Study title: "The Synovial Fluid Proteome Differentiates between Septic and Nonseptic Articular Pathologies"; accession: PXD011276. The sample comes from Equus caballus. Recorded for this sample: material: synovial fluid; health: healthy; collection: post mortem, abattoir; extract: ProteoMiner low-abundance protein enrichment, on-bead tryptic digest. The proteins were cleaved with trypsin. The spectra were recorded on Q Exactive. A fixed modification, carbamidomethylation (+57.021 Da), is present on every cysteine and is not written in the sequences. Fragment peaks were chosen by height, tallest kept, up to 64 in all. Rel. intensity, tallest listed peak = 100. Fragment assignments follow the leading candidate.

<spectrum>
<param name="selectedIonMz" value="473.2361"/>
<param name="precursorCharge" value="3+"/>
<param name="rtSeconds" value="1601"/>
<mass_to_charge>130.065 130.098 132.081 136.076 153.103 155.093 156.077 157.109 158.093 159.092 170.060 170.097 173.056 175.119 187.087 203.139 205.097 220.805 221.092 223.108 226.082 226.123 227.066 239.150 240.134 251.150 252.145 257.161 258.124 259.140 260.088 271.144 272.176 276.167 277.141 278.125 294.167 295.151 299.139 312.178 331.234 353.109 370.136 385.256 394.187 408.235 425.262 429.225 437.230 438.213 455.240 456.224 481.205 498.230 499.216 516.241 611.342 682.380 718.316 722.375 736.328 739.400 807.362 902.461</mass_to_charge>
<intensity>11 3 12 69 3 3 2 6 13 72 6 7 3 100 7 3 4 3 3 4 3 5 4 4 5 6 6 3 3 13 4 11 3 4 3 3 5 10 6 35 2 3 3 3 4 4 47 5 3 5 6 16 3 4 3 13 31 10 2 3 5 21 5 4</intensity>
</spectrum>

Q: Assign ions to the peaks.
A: 175.119: y1; 312.178: y2; 425.262: y3; 611.342: y4; 682.380: y5; 739.400: y6; 902.461: y7; 257.161: b2; 516.241: b5; 736.328: b7; 807.362: b8; 157.109: y1-H2O; 158.093: y1-NH3; 294.167: y2-H2O; 295.151: y2-NH3; 408.235: y3-NH3; 722.375: y6-NH3; 239.150: b2-H2O; 240.134: b2-NH3; 498.230: b5-H2O; 499.216: b5-NH3; 718.316: b7-H2O; 173.056: internal DG; 221.092: internal YG; 251.150: internal LH; 258.124: internal AW; 260.088: internal DGS; 437.230: internal WLH; 136.076: Y immonium; 159.092: W immonium

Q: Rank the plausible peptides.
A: KQDGSYGAWLHR [near certain]

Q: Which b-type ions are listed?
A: b2, b5, b7 and b8.

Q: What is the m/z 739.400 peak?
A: m/z 739.400 is y6: the last 6 residues (GAWLHR), charge 1+.

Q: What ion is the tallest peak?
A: What appears at m/z 175.119 is y1, namely the last residue (R), charge 1+.

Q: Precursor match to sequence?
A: The calculated value is m/z 473.2372, and the resulting error is -2.4 ppm.